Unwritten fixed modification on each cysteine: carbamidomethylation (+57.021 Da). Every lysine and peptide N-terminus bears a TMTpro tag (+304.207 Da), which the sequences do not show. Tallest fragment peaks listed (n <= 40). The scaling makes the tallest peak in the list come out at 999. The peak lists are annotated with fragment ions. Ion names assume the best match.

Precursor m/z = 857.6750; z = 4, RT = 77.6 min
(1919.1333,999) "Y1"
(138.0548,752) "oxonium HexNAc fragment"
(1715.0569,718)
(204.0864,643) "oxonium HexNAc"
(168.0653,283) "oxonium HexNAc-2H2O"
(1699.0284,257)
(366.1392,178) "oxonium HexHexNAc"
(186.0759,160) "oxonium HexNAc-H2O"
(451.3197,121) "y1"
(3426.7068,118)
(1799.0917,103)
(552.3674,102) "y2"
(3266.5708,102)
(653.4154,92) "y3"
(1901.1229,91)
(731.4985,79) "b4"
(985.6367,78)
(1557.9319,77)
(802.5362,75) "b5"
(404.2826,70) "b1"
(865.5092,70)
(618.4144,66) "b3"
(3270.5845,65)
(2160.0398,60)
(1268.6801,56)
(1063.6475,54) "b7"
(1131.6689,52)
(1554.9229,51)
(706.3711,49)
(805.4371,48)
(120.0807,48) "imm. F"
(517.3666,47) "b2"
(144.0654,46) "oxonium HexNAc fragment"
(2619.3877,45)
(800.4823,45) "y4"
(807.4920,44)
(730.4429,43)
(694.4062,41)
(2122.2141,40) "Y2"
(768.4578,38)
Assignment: VLTLANFTTK, glycosylated (about 1712 Da of glycan, composition uncertain)
How sure: 90%
Close rivals: -
Measured neutral mass: 3426.671 Da

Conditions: The sample was obtained from Rattus norvegicus. Sample details: material: hippocampus; time: aged (70 weeks old at start); tmt mix: ethanol gavage and water gavage rats; fraction: 19. Enzyme used for proteolysis: trypsin. Tandem mass spectra were obtained on Q Exactive HF.